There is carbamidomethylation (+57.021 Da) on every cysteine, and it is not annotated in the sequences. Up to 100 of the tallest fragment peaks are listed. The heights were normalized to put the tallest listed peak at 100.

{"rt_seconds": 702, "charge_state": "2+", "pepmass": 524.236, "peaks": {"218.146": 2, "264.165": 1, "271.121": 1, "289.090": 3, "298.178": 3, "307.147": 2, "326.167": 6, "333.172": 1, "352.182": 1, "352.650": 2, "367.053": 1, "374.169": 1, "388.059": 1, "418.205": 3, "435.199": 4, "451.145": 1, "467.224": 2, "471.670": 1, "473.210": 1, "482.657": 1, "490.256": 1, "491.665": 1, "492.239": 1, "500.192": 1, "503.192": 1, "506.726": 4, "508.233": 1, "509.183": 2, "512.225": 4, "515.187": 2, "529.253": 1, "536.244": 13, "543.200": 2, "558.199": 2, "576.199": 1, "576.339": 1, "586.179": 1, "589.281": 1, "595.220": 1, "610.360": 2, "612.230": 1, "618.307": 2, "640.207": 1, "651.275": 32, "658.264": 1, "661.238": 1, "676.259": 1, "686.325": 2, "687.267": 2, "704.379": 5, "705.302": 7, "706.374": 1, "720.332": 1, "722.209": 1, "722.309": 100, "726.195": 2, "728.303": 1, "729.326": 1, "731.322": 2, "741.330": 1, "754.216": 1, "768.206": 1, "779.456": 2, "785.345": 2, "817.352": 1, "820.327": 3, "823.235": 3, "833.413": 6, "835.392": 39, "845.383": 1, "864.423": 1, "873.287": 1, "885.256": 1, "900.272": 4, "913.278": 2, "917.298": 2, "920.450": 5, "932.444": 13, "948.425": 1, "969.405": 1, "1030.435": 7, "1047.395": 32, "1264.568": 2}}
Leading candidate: DPIADTAGCK, very high, 99%
Modified residues: only the fixed ones | Formula: C42H70N12O17S | Theoretical neutral mass: 1046.4703 Da | Protein's organism: Periconia digitata | Neutral mass: 1046.457 Da | Residues whose order the peaks leave open: A7-G8, C9-K10
Fragment matches: 298.178 -> a3, 307.147 -> y2, 326.167 -> b3, 352.650 -> y7-H2O²⁺, 418.205 -> y8²⁺, 435.199 -> y4, 512.225 -> b5, 536.244 -> y5, 651.275 -> y6, 722.309 -> y7, 741.330 -> b8, 835.392 -> y8, 932.444 -> y9

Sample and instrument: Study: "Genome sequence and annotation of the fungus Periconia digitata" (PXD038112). The origin of the sample is Periconia digitata. For digestion, trypsin was used. For these measurements the instrument was timsTOF Pro.